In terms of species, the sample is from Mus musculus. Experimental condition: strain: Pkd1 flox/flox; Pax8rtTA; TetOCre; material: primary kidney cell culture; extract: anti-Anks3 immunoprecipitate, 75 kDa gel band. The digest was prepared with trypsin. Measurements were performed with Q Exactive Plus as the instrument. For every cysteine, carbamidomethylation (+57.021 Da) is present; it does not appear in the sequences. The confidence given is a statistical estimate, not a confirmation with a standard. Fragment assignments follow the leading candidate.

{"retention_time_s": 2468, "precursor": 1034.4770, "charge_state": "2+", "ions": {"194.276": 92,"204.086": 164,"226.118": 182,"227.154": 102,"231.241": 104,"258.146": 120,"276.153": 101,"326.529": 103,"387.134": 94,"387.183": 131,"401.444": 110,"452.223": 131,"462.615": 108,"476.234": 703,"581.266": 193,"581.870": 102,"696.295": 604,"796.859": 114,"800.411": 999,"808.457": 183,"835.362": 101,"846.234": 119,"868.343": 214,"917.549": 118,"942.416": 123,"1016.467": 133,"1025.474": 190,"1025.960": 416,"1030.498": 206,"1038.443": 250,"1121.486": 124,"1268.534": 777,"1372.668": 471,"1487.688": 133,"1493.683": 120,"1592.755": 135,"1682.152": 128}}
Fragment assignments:
| m/z | ion |
|---|---|
| 276.153 | y2 +EK |
| 476.234 | y4 +AE |
| 800.411 | y7 +PQV |
| 1030.498 | y9 +TE |
| 1372.668 | y13 |
| 1487.688 | y14 +N(+0.98) |
| 452.223 | b4 |
| 581.266 | b5 +E |
| 696.295 | b6 +N(+0.98) |
| 868.343 | b8 +GD |
| 1038.443 | b10 +AV |
| 1268.534 | b12 +TE |
| 796.859 | b15++ +PQV |
| 258.146 | y2-H2O |
| 387.183 | y3-H2O |
| 1121.486 | b11-H2O |
| 1025.474 | precursor-H2O++ |
| 1025.960 | precursor-NH3++ |
| 226.118 | internal-PQ |
Leading candidate: KGHEEN(+0.98)GDAVTEPQVAEEK [fairly high]
PTMs: deamidation on N6 | Elemental formula: C85H134N24O36 | Share of listed intensity explained: 74% | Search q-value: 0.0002 | Stretches of unproven order: K1-E4, G7-D8, A9-V10, T11-E12, P13-V15, A16-E17, E18-K19